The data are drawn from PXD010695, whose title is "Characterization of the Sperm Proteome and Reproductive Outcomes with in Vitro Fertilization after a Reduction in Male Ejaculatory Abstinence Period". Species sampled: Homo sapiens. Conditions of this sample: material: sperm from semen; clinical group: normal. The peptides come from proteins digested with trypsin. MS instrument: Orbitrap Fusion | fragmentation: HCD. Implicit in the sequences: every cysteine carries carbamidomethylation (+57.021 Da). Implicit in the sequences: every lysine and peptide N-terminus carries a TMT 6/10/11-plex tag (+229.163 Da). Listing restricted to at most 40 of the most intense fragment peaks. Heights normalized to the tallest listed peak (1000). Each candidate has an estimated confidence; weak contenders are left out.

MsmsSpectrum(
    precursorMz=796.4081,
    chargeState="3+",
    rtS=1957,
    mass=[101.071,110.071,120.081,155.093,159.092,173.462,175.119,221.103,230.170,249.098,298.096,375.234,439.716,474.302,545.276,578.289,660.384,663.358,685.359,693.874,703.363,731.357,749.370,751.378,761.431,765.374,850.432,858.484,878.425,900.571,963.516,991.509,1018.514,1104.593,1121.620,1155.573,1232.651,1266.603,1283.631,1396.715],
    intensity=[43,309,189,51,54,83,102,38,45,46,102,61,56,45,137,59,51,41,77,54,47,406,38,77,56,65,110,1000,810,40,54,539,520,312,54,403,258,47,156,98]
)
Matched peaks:
| m/z | ion |
|---|---|
| 175.12 | y1+ |
| 375.23 | y3+ |
| 474.30 | y4+ |
| 660.38 | y5+ |
| 761.43 | y6+ |
| 858.48 | y7+ |
| 1018.51 | y8+ |
| 1155.57 | y9+ |
| 578.29 | y9++ |
| 1283.63 | y10+ |
| 1396.72 | y11+ |
| 545.28 | b3+ |
| 731.36 | b4+ |
| 878.43 | b5+ |
| 991.51 | b6+ |
| 1104.59 | b7+ |
| 1232.65 | b8+ |
| 685.36 | b9++ |
| 765.37 | b10++ |
| 1266.60 | y10-NH3+ |
| 703.36 | a4+ |
| 850.43 | a5+ |
| 963.52 | a6+ |
| 298.10 | int(HC) |
| 101.07 | imm(Q) |
| 110.07 | imm(H) |
| 120.08 | imm(F) |
| 159.09 | imm(W) |
| 230.17 | whole tag |
Match: GEEWFILQHCPTWVSLR
Posterior probability: 99%
Molecular formula: C108[13C]4H164N27[15N]O28S | Calculated mass: 2386.2095 Da | Mass error: -2.9 ppm | From protein: Fascin-3 (FSCN3, Q9NQT6) | Protein's organism: Homo sapiens | Measured neutral mass: 2386.202 Da | Order not shown by the fragments: G1-E3, S15-L16